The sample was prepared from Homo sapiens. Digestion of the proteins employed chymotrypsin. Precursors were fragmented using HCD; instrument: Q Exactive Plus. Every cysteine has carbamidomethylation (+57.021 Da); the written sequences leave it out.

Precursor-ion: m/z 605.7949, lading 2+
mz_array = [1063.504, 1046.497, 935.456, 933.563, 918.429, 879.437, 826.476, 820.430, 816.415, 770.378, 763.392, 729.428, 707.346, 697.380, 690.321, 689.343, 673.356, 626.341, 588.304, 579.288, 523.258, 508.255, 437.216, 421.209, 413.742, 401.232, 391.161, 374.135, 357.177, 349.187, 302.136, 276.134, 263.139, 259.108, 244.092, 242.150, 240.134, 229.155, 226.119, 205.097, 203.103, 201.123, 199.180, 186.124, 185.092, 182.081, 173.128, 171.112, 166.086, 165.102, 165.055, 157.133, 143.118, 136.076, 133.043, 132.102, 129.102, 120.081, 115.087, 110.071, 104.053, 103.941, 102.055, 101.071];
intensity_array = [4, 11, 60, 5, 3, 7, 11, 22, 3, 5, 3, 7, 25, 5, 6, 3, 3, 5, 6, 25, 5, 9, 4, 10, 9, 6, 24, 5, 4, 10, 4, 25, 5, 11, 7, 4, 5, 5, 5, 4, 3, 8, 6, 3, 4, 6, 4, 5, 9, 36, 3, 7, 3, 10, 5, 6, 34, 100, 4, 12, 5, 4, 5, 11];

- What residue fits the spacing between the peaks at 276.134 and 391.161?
  The gap amounts to 115.027; the matching residue is aspartate (D) at residue mass 115.027.

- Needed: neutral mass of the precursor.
  Evaluating 2 × (m/z − 1.00728) gives 1209.575 Da.

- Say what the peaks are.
  y1 +F: 166.086
y3 +RD: 437.216
y4 +A: 508.255
y5 +A: 579.288
y6 +Q: 707.346
y7 +L: 820.430
y8 +D: 935.456
b2 +FQ: 276.134
b3 +D: 391.161
b9++: 523.258
y6-NH3: 690.321
y8-NH3: 918.429
y9-NH3: 1046.497
b2-NH3: 259.108
b3-NH3: 374.135
internal LQ: 242.150
internal QD: 244.092
internal QDL: 357.177
Q immonium: 101.071
F immonium: 120.081

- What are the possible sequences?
  #1 FQDLQAARDF: almost certain

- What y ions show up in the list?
  y1, y3, y4, y5, y6, y7 and y8.

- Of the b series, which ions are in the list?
  b2, b3 and b9.